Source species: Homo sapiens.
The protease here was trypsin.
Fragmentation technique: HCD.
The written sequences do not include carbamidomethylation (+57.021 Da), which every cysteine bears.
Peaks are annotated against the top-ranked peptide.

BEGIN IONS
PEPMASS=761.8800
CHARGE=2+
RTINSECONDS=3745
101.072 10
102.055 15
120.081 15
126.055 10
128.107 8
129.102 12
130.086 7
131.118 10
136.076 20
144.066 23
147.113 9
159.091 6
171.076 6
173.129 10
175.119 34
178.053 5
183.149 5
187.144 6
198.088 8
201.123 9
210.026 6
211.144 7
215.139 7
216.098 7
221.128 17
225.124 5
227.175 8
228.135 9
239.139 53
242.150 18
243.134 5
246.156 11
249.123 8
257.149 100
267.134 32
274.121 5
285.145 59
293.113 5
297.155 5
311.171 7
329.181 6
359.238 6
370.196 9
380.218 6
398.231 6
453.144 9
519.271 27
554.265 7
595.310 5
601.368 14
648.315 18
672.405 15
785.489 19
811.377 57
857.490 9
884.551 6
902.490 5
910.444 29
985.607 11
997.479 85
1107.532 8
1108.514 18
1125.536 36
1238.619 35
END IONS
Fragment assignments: 175.119 [y1]; 246.156 [y2]; 359.238 [y3]; 519.271 [y4]; 648.315 [y5]; 811.377 [y6]; 910.444 [y7]; 997.479 [y8]; 1125.536 [y9]; 1238.619 [y10]; 285.145 [b2]; 398.231 [b3]; 1107.532 [y9-H2O]; 1108.514 [y9-NH3]; 554.265 [y9-H2O 2+]; 267.134 [b2-H2O]; 380.218 [b3-H2O]; 595.310 [b5-H2O]; 144.066 [a1]; 257.149 [a2]; 198.088 [int. QS-H2O]; 216.098 [int. QS]; 227.175 [int. IL]; 242.150 [int. LQ]; 274.121 [int. CI]; 293.113 [int. YE]; 311.171 [int. LQS-H2O]; 329.181 [int. LQS]; 453.144 [int. YEC]; 101.072 [Imm-Q]; 102.055 [Imm-E]; 136.076 [Imm-Y]
Call: (+42.01)-EILQSVYECIAR (prob. 99%)
Mods: acetylation on the N-terminus; Theoretical neutral mass: 1521.7497 Da; Error: -2.8 ppm; Bond coverage: 10 of 11; From protein: Glycerol kinase 2 (GK2, Q14410); Location: 59-70; Measured neutral mass: 1521.745 Da